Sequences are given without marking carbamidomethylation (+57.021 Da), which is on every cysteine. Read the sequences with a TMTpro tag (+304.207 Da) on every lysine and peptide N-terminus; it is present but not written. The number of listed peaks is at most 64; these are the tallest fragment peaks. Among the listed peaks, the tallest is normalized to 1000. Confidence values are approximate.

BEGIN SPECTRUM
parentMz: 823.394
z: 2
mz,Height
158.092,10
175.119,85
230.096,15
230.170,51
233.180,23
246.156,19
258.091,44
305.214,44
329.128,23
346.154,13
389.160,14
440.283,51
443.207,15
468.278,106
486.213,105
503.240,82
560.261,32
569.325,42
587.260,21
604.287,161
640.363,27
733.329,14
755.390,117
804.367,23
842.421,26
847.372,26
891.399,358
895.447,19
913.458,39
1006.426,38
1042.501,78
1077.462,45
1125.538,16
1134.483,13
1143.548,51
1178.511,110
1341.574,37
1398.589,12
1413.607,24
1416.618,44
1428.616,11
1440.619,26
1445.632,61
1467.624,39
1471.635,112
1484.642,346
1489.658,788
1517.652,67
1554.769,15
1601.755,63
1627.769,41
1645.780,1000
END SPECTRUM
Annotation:
y1 +R: 175.119
y2 +A: 246.156
y4 +PC: 503.240
y5 +T: 604.287
y6 +E: 733.329
y7 +A: 804.367
y8 +S: 891.399
y9 +D: 1006.426
y10 +A: 1077.462
y11 +T: 1178.511
b1 +Y: 468.278
b2 +T: 569.325
b3 +A: 640.363
b4 +D: 755.390
b5 +S: 842.421
b6 +A: 913.458
b7 +E: 1042.501
b8 +T: 1143.548
y1-NH3: 158.092
y3-NH3: 389.160
y4-NH3: 486.213
y5-NH3: 587.260
b6-H2O: 895.447
b8-H2O: 1125.538
a1: 440.283
prec: 1645.780
int(PCA): 329.128
whole tag: 305.214
Candidates, best first: {"YTADSAETPCAR": "99%"}
Modified residues: only the fixed ones
Explained intensity: 59%
Cleavages seen: 10 of 11
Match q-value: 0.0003
Species: Python bivittatus

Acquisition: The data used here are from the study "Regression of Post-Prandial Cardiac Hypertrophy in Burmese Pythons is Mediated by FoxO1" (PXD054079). Origin (species): Python bivittatus. The digest was prepared with trypsin. MS instrument: Q Exactive HF-X. Fragment m/z values are singly charged equivalents where a charge could be assigned, and as recorded otherwise.